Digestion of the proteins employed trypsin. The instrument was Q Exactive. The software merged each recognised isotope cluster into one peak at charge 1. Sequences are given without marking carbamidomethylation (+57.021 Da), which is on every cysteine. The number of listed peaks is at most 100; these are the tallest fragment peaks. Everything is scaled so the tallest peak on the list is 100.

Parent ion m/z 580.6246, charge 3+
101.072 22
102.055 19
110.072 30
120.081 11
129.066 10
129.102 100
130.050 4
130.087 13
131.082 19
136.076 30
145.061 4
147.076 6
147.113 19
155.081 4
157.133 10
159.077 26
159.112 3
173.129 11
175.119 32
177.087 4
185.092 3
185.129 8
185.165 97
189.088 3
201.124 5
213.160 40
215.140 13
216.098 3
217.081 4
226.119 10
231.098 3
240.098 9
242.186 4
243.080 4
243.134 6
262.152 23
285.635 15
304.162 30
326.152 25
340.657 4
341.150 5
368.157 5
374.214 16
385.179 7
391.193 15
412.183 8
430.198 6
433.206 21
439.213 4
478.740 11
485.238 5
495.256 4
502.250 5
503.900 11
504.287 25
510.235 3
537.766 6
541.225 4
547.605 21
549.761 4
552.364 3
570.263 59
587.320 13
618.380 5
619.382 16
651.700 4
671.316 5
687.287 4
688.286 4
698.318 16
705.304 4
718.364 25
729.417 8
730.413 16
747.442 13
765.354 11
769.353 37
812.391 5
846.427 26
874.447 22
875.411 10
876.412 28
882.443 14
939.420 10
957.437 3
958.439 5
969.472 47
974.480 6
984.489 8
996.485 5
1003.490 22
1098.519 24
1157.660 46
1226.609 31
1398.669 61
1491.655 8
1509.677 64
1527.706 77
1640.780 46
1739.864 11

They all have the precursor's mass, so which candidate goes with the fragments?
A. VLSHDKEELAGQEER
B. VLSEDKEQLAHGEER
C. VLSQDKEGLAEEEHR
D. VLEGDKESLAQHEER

D; VLEGDKESLAQHEER. Compare the matched b and y ions: 6 for A, 7 for B, 6 for C and 19 for D.

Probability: 0.99
Fragment annotation: imm. Q at 101.072 | imm. E at 102.055 | imm. H at 110.072 | internal LA-CO at 157.133 | internal SL-CO at 173.129 | y1 at 175.119 | internal LA at 185.129 | a2 at 185.165 | internal ES-CO at 189.088 | internal SL at 201.124 | b2 at 213.160 | internal LE-CO at 215.140 | internal ES at 217.081 | internal LE at 243.134 | y4(2+) at 285.635 | y2 at 304.162 | y5-H2O(2+) at 340.657 | y5-NH3(2+) at 341.150 | y6(2+) at 385.179 | y3 at 433.206 | y8(2+) at 485.238 | y9(2+) at 549.761 | y4 at 570.263 | y11(2+) at 671.316 | y5 at 698.318 | y6 at 769.353 | y14-NH3(2+) at 812.391 | y7 at 882.443 | y8 at 969.472 | y9 at 1098.519 | y10 at 1226.609 | y12 at 1398.669 | y13-H2O at 1509.677 | y13 at 1527.706 | y14 at 1640.780 | precursor at 1739.864